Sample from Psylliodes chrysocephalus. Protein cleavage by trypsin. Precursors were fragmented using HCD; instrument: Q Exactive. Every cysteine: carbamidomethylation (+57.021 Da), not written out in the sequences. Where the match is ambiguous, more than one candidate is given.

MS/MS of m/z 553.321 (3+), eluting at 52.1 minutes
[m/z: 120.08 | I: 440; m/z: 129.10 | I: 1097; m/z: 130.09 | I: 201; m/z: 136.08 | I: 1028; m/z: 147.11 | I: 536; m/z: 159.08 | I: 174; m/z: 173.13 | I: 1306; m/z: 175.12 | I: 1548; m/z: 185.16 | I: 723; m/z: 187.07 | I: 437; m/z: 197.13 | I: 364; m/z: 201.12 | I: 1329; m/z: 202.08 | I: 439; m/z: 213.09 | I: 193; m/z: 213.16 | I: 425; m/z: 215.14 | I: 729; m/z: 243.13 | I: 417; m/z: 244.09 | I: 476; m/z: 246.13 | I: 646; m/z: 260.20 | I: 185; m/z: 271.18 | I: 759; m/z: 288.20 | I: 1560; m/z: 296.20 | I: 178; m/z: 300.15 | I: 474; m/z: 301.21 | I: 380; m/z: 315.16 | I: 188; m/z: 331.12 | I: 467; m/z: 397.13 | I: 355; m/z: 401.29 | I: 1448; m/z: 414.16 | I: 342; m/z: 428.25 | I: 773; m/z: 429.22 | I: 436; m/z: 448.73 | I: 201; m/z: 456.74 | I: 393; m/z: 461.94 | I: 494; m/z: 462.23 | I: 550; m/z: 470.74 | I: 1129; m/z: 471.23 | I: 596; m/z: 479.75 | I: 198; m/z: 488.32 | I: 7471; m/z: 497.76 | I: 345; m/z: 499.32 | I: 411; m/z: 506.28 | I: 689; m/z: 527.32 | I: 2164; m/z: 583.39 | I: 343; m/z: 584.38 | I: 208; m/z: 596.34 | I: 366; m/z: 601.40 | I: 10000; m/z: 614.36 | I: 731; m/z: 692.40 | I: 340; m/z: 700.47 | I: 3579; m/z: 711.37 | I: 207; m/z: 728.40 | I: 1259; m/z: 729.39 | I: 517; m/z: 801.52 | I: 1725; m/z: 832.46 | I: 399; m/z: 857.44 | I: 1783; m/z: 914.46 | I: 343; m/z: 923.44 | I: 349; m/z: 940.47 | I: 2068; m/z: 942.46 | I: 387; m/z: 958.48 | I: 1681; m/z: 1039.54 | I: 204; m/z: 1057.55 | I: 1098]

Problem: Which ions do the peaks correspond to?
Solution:
175.12	y1
288.20	y2
401.29	y3
488.32	y4
601.40	y5
301.21	y5^2+
700.47	y6
801.52	y7
315.16	b3
428.25	b4
527.32	b5
614.36	b6
728.40	b7
857.44	b8
429.22	b8^2+
958.48	b9
479.75	b9^2+
1057.55	b10
271.18	y2-NH3
583.39	y5-H2O
584.38	y5-NH3
596.34	b6-H2O
711.37	b7-NH3
940.47	b9-H2O
470.74	b9-H2O^2+
471.23	b9-NH3^2+
1039.54	b10-H2O
499.32	a5
159.08	internal GE-CO
173.13	internal TV-CO
185.16	internal LV-CO
187.07	internal GE
201.12	internal TV
202.08	internal SN
213.16	internal LV
215.14	internal EL-CO
243.13	internal EL
244.09	internal NE
300.15	internal GEL
331.12	internal SNE

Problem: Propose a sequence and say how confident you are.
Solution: KGELVSNETVLSILR, 99%